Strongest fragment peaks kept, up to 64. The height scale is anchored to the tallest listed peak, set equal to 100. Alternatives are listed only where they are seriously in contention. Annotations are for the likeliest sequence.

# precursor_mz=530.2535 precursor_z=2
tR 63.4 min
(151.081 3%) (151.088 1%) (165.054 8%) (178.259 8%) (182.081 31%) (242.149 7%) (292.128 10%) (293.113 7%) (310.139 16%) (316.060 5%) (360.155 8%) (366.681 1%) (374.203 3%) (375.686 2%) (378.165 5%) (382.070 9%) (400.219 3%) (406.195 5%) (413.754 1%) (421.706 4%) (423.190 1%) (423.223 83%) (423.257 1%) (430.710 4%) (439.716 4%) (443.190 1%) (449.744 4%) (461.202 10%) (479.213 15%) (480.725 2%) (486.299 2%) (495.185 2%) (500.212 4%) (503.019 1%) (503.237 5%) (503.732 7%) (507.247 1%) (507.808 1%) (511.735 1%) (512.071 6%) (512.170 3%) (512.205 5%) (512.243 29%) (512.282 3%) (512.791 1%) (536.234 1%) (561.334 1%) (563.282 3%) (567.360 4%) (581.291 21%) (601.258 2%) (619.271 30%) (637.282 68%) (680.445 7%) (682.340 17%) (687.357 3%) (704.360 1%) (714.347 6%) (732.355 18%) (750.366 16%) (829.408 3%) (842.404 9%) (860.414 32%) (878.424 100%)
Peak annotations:
182.08,y1
242.15,internal LQ
292.13,y2-H2O
293.11,y2-NH3
310.14,y2
360.16,b3-H2O
378.17,b3
400.22,internal GTLQ
406.20,y3-NH3
423.22,y3
461.20,b4-H2O
479.21,b4
507.25,y4-NH3
536.23,b5
563.28,y5-H2O
581.29,y5
619.27,b6-H2O
637.28,b6
682.34,y6
732.36,b7-H2O
750.37,b7
829.41,y7
860.41,b8-H2O
878.42,b8
Interpretation: ETFTGTLQY
How sure: very high
Mods: none
Formula: C48H70N10O17
Error: +0.4 ppm
Explained intensity: 75%
Backbone bonds with an ion: 7 of 8

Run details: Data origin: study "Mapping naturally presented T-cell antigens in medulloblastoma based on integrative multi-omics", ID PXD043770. In terms of species, the sample is from Homo sapiens. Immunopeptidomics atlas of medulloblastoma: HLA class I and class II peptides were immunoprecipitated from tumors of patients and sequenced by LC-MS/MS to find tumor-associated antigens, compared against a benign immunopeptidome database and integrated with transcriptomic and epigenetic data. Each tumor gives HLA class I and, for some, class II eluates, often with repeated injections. Sample conditions: material: brain tumor tissue; clinical group: medulloblastoma; extract: HLA class I immunoprecipitation (W6/32). Protease digestion: not performed. Run on Orbitrap Fusion Lumos, fragmented with CID.